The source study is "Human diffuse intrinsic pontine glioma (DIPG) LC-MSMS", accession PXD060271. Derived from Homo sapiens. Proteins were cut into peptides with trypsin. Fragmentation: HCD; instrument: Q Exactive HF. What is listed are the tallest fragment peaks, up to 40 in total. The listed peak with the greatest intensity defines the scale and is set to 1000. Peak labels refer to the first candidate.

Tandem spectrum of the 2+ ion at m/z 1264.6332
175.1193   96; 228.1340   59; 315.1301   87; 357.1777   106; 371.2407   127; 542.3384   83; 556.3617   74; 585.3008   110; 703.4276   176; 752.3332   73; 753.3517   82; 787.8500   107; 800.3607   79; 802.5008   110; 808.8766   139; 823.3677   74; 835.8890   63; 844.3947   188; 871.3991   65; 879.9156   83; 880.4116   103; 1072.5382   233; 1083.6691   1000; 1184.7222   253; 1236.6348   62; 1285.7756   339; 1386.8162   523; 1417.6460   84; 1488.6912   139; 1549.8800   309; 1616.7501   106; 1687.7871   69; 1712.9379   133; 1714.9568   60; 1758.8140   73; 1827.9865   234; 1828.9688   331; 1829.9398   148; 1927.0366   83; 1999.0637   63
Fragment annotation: y1 = 175.12, b5 = 585.30, y9 = 1072.54, y15 = 1829.94
Top candidate: M[Oxidation]PIINNLEWETVPNYLPPDTR
Estimated probability: 60%
Other possibilities: none close
Neutral mass: 2527.252 Da